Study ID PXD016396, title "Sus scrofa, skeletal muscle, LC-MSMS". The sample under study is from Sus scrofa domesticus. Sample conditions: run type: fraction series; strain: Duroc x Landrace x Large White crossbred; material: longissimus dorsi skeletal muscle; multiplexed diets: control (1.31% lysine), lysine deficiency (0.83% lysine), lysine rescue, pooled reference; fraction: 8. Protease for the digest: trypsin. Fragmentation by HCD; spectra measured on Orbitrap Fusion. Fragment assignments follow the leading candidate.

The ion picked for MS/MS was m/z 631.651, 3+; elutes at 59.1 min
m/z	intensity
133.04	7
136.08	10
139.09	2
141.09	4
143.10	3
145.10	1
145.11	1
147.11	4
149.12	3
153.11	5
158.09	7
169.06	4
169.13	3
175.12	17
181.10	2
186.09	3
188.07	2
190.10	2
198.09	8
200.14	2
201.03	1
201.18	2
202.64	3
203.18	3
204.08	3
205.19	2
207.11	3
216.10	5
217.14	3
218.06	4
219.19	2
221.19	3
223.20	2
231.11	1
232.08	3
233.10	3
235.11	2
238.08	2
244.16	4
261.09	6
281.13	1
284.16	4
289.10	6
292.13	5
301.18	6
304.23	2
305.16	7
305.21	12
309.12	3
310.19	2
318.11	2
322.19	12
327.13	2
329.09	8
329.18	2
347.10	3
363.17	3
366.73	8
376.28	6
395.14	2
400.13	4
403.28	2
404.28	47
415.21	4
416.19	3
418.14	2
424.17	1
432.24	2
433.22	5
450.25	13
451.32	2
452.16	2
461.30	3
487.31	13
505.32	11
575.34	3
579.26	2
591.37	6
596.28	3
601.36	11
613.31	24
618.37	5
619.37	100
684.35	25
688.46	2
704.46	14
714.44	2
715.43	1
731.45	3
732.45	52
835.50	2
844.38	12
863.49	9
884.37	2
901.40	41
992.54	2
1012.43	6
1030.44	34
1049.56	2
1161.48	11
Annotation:
ion	m/z
y1 +R	175.12
y2 +F	322.19
y3 +Q	450.25
y4 +Y	613.31
y5 +A	684.35
y6 +C(cam)	844.38
y7 +G	901.40
y8 +E	1030.44
y9 +M	1161.48
b2 +(itraq8)-VT	505.32
b3 +N	619.37
b4 +L	732.45
b5 +M	863.49
b6 +E	992.54
b7 +G	1049.56
y1-NH3	158.09
y2-NH3	305.16
y3-NH3	433.22
y4-NH3	596.28
y7-NH3	884.37
y8-H2O	1012.43
b2-H2O	487.31
b3-H2O	601.36
b4-H2O	714.44
b4-NH3	715.43
a3	591.37
a4	704.46
a5	835.50
int. TN-H2O	198.09
int. C(cam)A-CO	204.08
int. AY-CO	207.11
int. TN	216.10
int. GC(cam)	218.06
int. C(cam)A	232.08
int. ME-CO	233.10
int. AY	235.11
int. ME	261.09
int. GC(cam)A	289.10
int. YQ	292.13
int. MEG	318.11
int. EGC(cam)-H2O	329.09
int. TNL	329.18
int. EGC(cam)	347.10
int. AYQ	363.17
int. C(cam)AY	395.14
int. EGC(cam)A	418.14
int. GC(cam)AY	452.16
imm(C(cam))	133.04
imm(Y)	136.08
Top hit: (itraq8)-VTNLMEGC(cam)AYQFR
Confidence: 99%
Molecular formula: C75[13C]7H129N22[15N]O24S2
Matched intensity: 73%
Cleavages seen: 11 of 12
Order not shown by the fragments: V1-T2